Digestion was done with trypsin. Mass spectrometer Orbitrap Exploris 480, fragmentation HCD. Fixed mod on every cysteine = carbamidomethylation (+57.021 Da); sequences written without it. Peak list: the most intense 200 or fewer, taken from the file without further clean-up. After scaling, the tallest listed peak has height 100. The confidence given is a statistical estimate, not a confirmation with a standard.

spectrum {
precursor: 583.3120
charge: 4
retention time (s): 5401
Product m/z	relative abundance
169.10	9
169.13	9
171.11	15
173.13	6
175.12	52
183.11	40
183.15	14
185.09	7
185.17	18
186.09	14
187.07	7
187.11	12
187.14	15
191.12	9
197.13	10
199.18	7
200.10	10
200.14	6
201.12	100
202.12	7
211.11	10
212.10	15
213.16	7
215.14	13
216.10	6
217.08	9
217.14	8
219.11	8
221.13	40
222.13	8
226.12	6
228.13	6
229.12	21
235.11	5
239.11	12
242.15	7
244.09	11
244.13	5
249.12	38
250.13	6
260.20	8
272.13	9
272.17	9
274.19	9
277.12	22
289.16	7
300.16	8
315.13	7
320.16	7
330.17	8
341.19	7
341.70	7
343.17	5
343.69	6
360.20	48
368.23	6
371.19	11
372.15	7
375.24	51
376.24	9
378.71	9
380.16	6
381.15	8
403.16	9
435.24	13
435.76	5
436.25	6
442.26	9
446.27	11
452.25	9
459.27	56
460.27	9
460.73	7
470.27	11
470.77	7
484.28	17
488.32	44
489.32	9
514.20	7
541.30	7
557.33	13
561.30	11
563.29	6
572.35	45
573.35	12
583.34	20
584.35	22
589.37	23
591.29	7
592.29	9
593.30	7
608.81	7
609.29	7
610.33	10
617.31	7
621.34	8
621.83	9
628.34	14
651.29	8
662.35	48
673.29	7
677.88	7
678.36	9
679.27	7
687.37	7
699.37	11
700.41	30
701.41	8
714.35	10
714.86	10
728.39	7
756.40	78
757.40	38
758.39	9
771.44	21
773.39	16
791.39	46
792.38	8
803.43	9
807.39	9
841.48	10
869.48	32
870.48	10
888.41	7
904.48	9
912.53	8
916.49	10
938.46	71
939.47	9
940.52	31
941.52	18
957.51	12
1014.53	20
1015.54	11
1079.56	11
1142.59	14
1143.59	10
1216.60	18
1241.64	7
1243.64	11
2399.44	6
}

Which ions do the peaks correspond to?
175.12: y1 | 289.16: y2 | 360.20: y3 | 459.27: y4 | 572.35: y5 | 700.41: y6 | 771.44: y7 | 957.51: y9 | 1014.53: y10 | 1142.59: y12 | 1243.64: y13 | 470.27: b4 | 541.30: b5 | 628.34: b6 | 699.37: b7 | 756.40: b8 | 378.71: b8²⁺ | 869.48: b9 | 435.24: b9²⁺ | 940.52: b10 | 687.37: b15²⁺ | 272.13: y2-NH3 | 343.17: y3-NH3 | 563.29: y12-NH3²⁺ | 610.33: b6-H2O | 341.19: b7-H2O²⁺ | 678.36: b15-H2O²⁺ | 807.39: b18-NH3²⁺ | 841.48: a9 | 186.09: internal GAG | 216.10: internal SAG | 242.15: internal AGI | 244.09: internal GGE | 320.16: internal AFT | 460.27: y4+i | 573.35: y5+i | 701.41: y6+i | 757.40: b8+i | 870.48: b9+i | 1015.54: y10+i | 1143.59: y12+i

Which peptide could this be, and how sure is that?
* RAELASAGIAFTGAGGEAQLVANR	confident, 99%
Likely also present: EVFETDWIK (2+, m/z 583.79): 229.12: b2 | 260.20: y2 | 446.27: y3 | 561.30: y4 | 662.35: y5 | 791.39: y6 | 938.46: y7